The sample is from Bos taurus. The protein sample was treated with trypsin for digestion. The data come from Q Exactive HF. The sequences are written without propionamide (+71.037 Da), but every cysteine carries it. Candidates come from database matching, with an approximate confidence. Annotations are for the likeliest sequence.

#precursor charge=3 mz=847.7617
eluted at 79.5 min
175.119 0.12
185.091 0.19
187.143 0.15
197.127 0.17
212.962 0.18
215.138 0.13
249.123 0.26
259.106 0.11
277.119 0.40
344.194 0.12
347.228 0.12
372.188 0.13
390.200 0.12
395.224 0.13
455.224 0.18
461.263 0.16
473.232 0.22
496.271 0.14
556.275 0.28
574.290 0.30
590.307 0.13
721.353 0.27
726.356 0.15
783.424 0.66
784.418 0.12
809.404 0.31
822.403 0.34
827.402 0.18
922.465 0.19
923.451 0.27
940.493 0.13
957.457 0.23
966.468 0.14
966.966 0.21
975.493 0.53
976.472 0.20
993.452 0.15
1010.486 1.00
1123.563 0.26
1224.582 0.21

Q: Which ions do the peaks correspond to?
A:
347.228  y3
461.263  y4
590.307  y5
721.353  y6
822.403  y7
923.451  y8
1010.486  y9
1123.563  y10
975.493  y18^2
277.119  b2
390.200  b3
993.452  y9-NH3
966.468  y18-H2O^2
966.966  y18-NH3^2
259.106  b2-H2O
372.188  b3-H2O
473.232  b4-H2O
574.290  b5-H2O
249.123  a2
185.091  internal PS
187.143  internal LT-CO
197.127  internal LT-H2O
215.138  internal LT

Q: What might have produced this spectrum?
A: EFLTTPPSITTETISTTMENSLK - very strong, 99%

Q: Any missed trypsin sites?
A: No, none.

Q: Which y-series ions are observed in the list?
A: y3, y4, y5, y6, y7, y8, y9, y10 and y18.

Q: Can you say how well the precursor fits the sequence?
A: From the calculated m/z, 847.7595, an error of +2.6 ppm follows.

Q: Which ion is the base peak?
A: That peak, m/z 1010.486, is y9: the last 9 residues (STTMENSLK), charge 1+.